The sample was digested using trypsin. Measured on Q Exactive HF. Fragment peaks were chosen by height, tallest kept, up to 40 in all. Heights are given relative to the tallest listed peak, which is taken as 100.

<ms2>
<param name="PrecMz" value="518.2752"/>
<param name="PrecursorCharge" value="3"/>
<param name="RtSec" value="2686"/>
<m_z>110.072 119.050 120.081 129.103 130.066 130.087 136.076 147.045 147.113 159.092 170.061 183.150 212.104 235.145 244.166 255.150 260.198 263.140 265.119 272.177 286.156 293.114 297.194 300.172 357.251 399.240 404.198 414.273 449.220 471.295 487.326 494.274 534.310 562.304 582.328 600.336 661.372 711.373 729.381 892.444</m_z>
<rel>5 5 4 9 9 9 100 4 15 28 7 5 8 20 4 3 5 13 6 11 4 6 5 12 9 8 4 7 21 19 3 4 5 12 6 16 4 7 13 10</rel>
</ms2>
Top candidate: YVWLVYEQ[+0.9840]GGPLK, 99%
Mods: deamidation on Q8 | Molecular formula: C76H109N15O20 | Monoisotopic mass: 1551.7973 Da | Mass error: +4.1 ppm | Share of listed intensity explained: 85% | Bonds covered: 11 of 12 | Observed mass: 1551.804 Da | Order not shown by the fragments: Y1-V2
Fragment matches: y1-H2O+ 129.10, y1-NH3+ 130.09, imm Y 136.08, y1+ 147.11, imm W 159.09, internal GGP 212.10, a2+ 235.15, y2+ 260.20, b2+ 263.14, internal YE-CO 265.12, internal WL-CO 272.18, internal VW 286.16, internal YE 293.11, internal WL 300.17, y3+ 357.25, internal VWL 399.24, y4+ 414.27, b3+ 449.22, y5+ 471.30, a4+ 534.31, b4+ 562.30, y6+ 600.34, b5+ 661.37, y7-H2O+ 711.37, y7+ 729.38, y8+ 892.44